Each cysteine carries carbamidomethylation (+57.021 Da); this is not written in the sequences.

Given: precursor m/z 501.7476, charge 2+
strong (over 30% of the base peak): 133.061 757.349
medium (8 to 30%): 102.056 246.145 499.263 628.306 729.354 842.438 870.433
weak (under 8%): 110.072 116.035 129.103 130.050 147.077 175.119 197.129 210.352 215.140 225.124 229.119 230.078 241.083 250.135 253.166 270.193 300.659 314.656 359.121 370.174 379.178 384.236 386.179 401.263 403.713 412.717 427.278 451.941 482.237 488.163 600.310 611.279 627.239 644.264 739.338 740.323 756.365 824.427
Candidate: IRNDEELN
Probability: 99%
Monoisotopic mass: 1001.4778 Da
Mass error: +2.8 ppm
Backbone bonds with an ion: 6 of 7
Neutral mass: 1001.481 Da
Order not fixed by the main ion series: I1-R2
Labelled peaks: 102.056 [imm. E], 116.035 [y1-NH3], 133.061 [y1], 229.119 [y2-NH3], 230.078 [internal ND], 246.145 [y2], 250.135 [b4^2+], 253.166 [b2-NH3], 270.193 [b2], 314.656 [b5^2+], 359.121 [internal NDE], 370.174 [b6-H2O^2+], 379.178 [b6^2+], 384.236 [b3], 386.179 [internal RND], 482.237 [b4-NH3], 488.163 [internal NDEE], 499.263 [b4], 600.310 [a5], 611.279 [b5-NH3], 628.306 [b5], 729.354 [a6], 739.338 [b6-H2O], 740.323 [b6-NH3], 757.349 [b6], 842.438 [a7], 870.433 [b7]

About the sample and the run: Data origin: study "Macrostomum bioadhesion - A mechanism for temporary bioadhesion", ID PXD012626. Biological source: Macrostomum lignano. The digesting enzyme was Lys-N. Recorded with HCD fragmentation (instrument: Q Exactive).